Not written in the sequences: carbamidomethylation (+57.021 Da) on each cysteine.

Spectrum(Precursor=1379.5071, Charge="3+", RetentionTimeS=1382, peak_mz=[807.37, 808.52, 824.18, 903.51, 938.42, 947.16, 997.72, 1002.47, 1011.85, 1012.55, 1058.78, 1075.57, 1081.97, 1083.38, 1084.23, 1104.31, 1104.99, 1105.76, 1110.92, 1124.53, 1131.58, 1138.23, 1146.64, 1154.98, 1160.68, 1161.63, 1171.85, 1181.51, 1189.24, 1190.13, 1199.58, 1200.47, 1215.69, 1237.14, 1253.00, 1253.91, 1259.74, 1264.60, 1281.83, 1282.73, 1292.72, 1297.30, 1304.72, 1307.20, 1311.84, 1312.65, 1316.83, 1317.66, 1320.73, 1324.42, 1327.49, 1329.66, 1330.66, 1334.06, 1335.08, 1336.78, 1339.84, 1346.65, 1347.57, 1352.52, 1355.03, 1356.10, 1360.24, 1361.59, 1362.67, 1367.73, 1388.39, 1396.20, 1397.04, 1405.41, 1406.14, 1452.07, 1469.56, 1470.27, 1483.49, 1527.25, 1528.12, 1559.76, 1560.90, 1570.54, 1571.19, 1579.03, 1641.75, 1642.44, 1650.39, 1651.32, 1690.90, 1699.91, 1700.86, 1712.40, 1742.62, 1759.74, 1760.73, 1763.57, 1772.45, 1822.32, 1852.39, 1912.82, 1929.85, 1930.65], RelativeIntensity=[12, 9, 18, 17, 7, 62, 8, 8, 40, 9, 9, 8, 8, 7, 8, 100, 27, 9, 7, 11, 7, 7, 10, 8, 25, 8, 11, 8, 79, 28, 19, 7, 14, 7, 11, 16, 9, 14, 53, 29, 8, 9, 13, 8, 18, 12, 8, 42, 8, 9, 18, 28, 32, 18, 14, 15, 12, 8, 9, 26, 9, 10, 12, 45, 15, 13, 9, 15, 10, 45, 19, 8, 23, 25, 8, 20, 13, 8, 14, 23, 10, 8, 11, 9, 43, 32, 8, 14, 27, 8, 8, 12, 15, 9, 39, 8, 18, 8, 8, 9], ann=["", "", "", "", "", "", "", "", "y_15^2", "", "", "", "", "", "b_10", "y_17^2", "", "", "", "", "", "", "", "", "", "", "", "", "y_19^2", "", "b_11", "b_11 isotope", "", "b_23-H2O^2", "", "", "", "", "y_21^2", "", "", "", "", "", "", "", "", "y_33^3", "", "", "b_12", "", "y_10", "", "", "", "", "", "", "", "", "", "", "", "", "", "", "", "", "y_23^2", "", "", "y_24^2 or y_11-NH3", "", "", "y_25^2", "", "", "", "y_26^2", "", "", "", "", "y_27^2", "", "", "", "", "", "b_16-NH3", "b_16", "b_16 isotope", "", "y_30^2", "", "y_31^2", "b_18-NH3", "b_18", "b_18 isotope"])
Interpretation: VSSCCGSVCSDQSCGQGLGQESCCRPSCCQ(deam)TTCCR 75%; else VSSCCGSVCSDQSCGQGLGQ(deam)ESCCRPSCCQTTCCR 10%; else VSSCCGSVCSDQSCGQ(deam)GLGQESCCRPSCCQTTCCR 5%
The fragments leave the site open.
Protein: Keratin-associated protein 4-3 (KRTAP4-3, Q9BYR4); Protein positions: 2-36; Observed mass: 4135.499 Da

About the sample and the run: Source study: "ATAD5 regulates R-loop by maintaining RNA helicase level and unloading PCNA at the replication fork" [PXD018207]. Sampled organism(s): Homo sapiens. The sample was digested using trypsin. The mass spectrometer used was Orbitrap Fusion Lumos, with CID as the fragmentation method. Expect fragment mass errors of up to 0.5 m/z.